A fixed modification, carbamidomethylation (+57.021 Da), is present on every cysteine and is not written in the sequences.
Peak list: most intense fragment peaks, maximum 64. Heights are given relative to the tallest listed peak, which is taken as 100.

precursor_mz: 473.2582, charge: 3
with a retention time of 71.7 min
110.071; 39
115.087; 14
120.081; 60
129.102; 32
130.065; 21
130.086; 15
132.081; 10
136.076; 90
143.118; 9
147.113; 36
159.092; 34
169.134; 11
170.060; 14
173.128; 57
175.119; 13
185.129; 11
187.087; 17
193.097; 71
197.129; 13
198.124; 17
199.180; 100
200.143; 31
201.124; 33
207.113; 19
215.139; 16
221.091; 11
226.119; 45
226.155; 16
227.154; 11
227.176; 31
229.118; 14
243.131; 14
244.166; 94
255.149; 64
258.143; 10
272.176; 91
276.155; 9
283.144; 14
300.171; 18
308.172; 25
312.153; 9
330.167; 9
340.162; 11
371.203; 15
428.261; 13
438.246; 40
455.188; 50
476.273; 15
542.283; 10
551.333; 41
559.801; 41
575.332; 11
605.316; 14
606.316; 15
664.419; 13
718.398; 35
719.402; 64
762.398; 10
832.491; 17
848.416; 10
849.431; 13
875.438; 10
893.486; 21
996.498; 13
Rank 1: WIPQNDLLGHPK
How sure: moderate, 75%
Alternatives: WLPQNDLLGHPK (very low, 25%)
These differ only by I and L, which have the same mass.
What each peak is, assuming the first: 110.071 (Imm-H); 129.102 (y1-H2O+); 130.086 (y1-NH3+); 147.113 (y1+); 159.092 (Imm-W); 226.155 (y2-H2O+); 244.166 (y2+); 272.176 (a2+); 300.171 (b2+); 308.172 (LGH internal); 340.162 (PQN internal); 438.246 (y4+); 455.188 (PQND internal); 551.333 (y5+); 559.801 (y10++); 664.419 (y6+); 849.431 (b7-H2O+); 893.486 (y8+)

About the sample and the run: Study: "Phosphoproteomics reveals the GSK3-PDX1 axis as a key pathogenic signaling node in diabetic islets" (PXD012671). Species in the dataset: Homo sapiens and Mus musculus. Recorded for this sample: material: pancreatic islets. Protease for the digest: trypsin. The measurements used Q Exactive as the mass spectrometer and HCD for fragmentation.